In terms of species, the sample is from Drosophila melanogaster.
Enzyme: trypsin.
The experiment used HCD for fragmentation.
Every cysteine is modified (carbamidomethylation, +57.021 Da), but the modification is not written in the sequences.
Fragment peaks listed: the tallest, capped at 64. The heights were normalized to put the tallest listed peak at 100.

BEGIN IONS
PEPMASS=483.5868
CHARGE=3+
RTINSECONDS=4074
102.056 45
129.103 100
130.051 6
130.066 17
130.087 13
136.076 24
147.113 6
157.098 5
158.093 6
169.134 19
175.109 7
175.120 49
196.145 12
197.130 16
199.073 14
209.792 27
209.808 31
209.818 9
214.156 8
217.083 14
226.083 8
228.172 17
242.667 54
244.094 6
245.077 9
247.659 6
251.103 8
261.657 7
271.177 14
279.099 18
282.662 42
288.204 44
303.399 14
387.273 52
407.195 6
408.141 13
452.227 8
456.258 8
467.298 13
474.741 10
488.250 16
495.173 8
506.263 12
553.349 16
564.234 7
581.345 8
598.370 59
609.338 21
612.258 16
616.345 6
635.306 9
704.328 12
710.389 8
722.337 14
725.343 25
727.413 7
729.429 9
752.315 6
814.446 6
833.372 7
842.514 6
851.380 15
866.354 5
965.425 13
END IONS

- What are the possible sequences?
  VKYDESENPVIR [0.95]

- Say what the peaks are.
  102.056 [Imm-E], 136.076 [Imm-Y], 158.093 [y1-NH3+], 169.134 [int. PV-CO], 175.120 [y1+], 197.130 [int. PV], 199.073 [int. ES-H2O], 217.083 [int. ES], 226.083 [int. EN-H2O], 228.172 [b2+], 242.667 [y4++], 244.094 [int. EN], 245.077 [int. DE], 251.103 [int. YD-CO], 271.177 [y2-NH3+], 279.099 [int. YD], 288.204 [y2+], 387.273 [y3+], 407.195 [int. KYD], 408.141 [int. YDE], 467.298 [y4-NH3+], 488.250 [b4-H2O+], 495.173 [int. YDES], 506.263 [b4+], 581.345 [y5-NH3+], 598.370 [y5+], 635.306 [b5+], 704.328 [b6-H2O+], 710.389 [y6-NH3+], 722.337 [b6+], 727.413 [y6+], 814.446 [y7+], 833.372 [b7-H2O+], 851.380 [b7+], 965.425 [b8+]

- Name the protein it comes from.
  Mitochondrial import inner membrane translocase subunit TIM44 (CG11779-RA, H5V8E8), residues 291 to 302; it is shared, with other genes numbering 3.